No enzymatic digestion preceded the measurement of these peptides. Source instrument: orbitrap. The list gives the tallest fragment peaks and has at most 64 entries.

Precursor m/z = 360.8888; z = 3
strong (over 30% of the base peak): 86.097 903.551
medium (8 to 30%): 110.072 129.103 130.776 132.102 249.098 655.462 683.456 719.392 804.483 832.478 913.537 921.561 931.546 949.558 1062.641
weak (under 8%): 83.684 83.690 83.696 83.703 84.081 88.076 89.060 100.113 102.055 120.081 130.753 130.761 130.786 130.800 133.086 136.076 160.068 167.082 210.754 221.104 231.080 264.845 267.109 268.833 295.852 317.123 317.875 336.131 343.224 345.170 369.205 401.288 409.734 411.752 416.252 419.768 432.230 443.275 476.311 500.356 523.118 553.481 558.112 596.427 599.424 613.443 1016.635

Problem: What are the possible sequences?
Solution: EHSKVRLVI - 0.99

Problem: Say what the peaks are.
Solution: imm K-17 84.081 | imm L/I 86.097 | a1 102.055 | imm H 110.072 | y1 132.102 | b2-18 249.098 | b2 267.109 | y8^3 317.875 | b3-18 336.131 | b6^2 369.205 | y8^2 476.311 | y4 500.356 | y5 599.424 | b6-18 719.392 | b7-18 832.478 | a8 921.561 | b8-18 931.546 | b8 949.558